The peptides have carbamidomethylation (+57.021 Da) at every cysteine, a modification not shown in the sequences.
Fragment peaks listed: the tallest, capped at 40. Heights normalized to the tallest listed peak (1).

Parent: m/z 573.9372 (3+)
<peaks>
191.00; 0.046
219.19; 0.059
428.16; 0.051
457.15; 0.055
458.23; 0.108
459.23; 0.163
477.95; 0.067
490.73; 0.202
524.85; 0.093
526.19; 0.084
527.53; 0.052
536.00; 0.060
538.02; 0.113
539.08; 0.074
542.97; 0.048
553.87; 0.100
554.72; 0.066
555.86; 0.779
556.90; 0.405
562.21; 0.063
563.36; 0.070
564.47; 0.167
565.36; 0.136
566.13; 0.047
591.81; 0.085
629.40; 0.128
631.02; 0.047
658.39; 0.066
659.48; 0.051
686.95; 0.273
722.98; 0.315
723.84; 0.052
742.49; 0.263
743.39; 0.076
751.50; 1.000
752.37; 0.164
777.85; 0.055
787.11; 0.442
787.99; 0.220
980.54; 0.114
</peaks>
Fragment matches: y7++ (457.15), y10++ +TWG (629.40), y11++ +D (686.95), y11+++ (458.23), y12++ +E (751.50), y13++ +A (787.11), b2 +FA (219.19), b5 +EDT (564.47), b11++ (658.39), b12++ +E (722.98), y12-H2O++ (742.49), y13-H2O++ (777.85), b8-H2O++ (459.23), b10-H2O++ (591.81), a2 (191.00)
Possible sequences:
  FAEDTWGKHKDEEK | confident
Molecular formula: C76H110N20O26
Theoretical neutral mass: 1718.7900 Da
Precursor error: -0.1 ppm
Explained intensity: 50%
Backbone bonds with an ion: 8 of 13
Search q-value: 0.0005
Protein's organism: Chlamydomonas reinhardtii
Observed mass: 1718.790 Da
Residues whose order the peaks leave open: W6-G7, K8-D11, E13-K14

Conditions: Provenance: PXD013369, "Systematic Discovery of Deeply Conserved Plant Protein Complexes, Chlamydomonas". The biological source of the sample is Chlamydomonas reinhardtii. Experimental condition: run type: fraction series; material: whole cells; fraction: 50. Proteins were digested with trypsin. The method of fragmentation was CID. Expect fragment mass errors of up to 0.5 m/z.